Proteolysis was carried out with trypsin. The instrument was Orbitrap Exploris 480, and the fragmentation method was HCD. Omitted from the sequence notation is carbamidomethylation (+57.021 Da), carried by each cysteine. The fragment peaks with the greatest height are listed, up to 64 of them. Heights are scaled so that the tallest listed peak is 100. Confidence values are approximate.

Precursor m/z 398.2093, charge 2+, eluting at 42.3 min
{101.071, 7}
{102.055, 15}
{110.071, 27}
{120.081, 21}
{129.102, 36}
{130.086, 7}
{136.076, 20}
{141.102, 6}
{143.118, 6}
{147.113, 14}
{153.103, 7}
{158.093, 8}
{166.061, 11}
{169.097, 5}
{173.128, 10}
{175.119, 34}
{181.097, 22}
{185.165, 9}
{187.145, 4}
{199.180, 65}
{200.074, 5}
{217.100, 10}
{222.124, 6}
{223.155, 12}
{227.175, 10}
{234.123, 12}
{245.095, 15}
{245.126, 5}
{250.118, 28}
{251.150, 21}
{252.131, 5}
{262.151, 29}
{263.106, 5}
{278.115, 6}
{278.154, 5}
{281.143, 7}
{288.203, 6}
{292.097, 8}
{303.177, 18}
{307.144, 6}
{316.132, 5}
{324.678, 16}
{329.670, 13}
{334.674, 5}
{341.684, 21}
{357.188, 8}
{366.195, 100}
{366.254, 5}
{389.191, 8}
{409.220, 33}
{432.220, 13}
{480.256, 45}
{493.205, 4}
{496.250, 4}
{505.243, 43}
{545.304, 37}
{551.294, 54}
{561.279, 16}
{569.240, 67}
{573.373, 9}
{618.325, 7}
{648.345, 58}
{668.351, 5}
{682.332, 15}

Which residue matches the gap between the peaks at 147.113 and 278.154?
The gap is 131.041, which matches methionine (M), residue mass 131.040.

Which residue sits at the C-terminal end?
K, lysine.

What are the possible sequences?
LISGM(+15.99)MK
Assignment confidence: fairly confident
Also possible: LISGMM(+15.99)K, doubtful
The peaks do not settle the modification site.

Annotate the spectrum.
129.102 (y1-H2O), 130.086 (y1-NH3), 147.113 (y1), 199.180 (a2), 227.175 (b2), 278.154 (y2), 505.243 (y5-CH4SO), 569.240 (y5), 618.325 (y6-CH4SO), 682.332 (y6)
Looks chimeric with: M(+15.99)PAAFSR (2+, m/z 398.19): 175.119 (y1), 245.095 (b2), 262.151 (y2), 316.132 (b3), 409.220 (y3), 480.256 (y4), 551.294 (y5), 648.345 (y6)